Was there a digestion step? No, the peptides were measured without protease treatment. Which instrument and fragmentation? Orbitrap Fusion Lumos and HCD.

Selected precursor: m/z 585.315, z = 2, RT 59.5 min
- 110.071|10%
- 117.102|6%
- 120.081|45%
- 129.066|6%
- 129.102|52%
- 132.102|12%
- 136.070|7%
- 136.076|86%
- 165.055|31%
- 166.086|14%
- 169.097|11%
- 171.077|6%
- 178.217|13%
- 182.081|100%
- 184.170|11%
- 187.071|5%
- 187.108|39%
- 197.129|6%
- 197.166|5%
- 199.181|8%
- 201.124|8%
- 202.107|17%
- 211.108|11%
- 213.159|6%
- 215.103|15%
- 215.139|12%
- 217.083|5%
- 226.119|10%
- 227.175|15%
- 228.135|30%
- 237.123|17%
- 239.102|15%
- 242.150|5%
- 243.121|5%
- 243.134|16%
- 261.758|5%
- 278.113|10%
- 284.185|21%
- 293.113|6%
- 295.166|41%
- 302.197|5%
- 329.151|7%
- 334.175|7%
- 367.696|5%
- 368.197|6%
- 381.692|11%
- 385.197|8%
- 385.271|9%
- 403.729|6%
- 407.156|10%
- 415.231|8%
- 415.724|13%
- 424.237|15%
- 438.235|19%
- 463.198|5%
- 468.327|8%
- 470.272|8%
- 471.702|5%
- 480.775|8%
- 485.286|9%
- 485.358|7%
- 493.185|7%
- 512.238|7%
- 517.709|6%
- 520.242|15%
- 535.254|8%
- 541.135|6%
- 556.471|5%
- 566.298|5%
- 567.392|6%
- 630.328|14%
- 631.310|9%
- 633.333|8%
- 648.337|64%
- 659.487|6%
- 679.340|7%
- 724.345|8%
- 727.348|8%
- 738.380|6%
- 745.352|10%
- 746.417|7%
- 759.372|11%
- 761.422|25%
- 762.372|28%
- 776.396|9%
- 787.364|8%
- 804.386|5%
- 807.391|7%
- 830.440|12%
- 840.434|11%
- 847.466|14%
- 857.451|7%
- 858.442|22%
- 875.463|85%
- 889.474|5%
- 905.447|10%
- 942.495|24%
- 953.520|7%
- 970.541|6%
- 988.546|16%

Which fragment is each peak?
182.08: y1 | 295.17: y2 | 942.50: y7 | 228.14: b2 | 470.27: b4 | 633.33: b5 | 762.37: b6 | 381.69: b6 2+ | 875.46: b7 | 438.24: b7 2+ | 988.55: b8 | 211.11: b2-NH3 | 745.35: b6-NH3 | 857.45: b7-H2O | 858.44: b7-NH3 | 970.54: b8-H2O | 847.47: a7 | 407.16: int NYE | 520.24: int NYEL | 535.25: int KNYE | 136.08: immonium Y

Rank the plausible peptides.
VQKNYELLY
Assignment confidence: 0.99
Other possibilities: none in contention

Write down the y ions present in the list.
y1, y2 and y7.

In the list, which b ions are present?
b2, b4, b5, b6, b7 and b8.